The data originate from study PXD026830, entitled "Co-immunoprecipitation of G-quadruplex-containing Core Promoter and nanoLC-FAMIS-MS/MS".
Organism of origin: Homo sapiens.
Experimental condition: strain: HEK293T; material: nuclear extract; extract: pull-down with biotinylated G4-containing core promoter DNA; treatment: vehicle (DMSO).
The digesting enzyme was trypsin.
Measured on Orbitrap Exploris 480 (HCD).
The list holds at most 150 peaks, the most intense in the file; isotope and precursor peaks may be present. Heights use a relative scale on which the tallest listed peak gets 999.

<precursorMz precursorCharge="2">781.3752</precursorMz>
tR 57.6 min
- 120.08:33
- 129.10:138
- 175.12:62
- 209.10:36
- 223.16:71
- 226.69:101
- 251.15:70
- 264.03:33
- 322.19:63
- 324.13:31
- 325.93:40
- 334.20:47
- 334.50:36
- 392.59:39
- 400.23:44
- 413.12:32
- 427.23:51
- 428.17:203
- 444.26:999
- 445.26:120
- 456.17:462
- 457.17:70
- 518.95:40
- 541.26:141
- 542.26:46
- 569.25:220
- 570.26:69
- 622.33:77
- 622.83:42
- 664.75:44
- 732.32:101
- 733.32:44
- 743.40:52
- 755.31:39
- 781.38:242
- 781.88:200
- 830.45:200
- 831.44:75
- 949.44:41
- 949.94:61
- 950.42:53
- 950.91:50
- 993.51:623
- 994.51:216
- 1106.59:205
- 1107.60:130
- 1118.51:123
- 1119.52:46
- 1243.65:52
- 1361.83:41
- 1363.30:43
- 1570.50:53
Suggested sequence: SC[Carbamidomethyl]AHIYSALDPTAR - 0.99
PTMs: carbamidomethylation on C2
Theoretical neutral mass: 1560.7355 Da
Mass error: +0.2 ppm
Explained intensity: 82%
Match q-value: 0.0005
From protein: ATP-dependent RNA helicase DDX54 (DDX54, Q8TDD1)
Protein's organism: Homo sapiens
Measured neutral mass: 1560.736 Da
Termini: one end was not made by the enzyme
Order not fixed by the main ion series: S1-A3, A8-D10, P11-A13
Peak annotations: 175.12 y1 | 209.10 internal AH | 223.16 internal HI-CO | 251.15 internal HI | 322.19 internal AHI | 427.23 y4-NH3 | 428.17 a4 | 444.26 y4 | 445.26 y4 13C | 456.17 b4 | 457.17 b4 13C | 541.26 a5 | 542.26 a5 13C | 569.25 b5 | 570.26 b5 13C | 622.33 y11++ | 622.83 y11++ 13C | 732.32 b6 | 733.32 b6 13C | 743.40 y7 | 781.38 precursor++ | 781.88 precursor++ 13C | 830.45 y8 | 993.51 y9 | 994.51 y9 13C | 1106.59 y10 | 1107.60 y10 13C | 1118.51 b10 | 1119.52 b10 13C | 1243.65 y11